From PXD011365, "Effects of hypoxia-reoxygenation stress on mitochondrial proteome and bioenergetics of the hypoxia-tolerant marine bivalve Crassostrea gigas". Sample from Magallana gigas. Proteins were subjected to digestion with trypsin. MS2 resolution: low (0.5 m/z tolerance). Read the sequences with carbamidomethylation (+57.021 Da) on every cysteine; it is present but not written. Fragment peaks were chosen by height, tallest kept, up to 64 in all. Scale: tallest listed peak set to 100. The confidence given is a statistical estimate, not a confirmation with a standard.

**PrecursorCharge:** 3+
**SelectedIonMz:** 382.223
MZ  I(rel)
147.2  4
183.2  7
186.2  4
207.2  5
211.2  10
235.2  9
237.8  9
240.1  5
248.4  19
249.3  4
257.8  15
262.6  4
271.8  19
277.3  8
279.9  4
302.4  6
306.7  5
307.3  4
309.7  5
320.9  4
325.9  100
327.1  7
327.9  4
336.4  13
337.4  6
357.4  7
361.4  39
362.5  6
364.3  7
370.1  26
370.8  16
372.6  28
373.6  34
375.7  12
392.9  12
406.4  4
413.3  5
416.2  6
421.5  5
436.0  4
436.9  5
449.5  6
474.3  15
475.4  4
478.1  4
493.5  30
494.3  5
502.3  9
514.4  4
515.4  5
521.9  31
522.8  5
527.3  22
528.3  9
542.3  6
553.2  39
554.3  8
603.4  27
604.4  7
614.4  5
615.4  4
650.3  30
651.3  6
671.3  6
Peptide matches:
#1 GKNLEELITK	99%
Theoretical neutral mass: 1143.6499 Da; Intensity explained: 25%; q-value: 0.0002; Neutral mass: 1143.647 Da; Order taken from the database: G1-K2, N3-L4
What each peak is:
y1: 147.2
y2: 248.4
y3: 361.4
y4: 474.3
y4^2: 237.8
y5: 603.4
b2: 186.2
b4: 413.3
b5: 542.3
b5^2: 271.8
b6: 671.3
b6^2: 336.4
b7^2: 392.9
y3 iso1: 362.5
y4 iso1: 475.4
y5 iso1: 604.4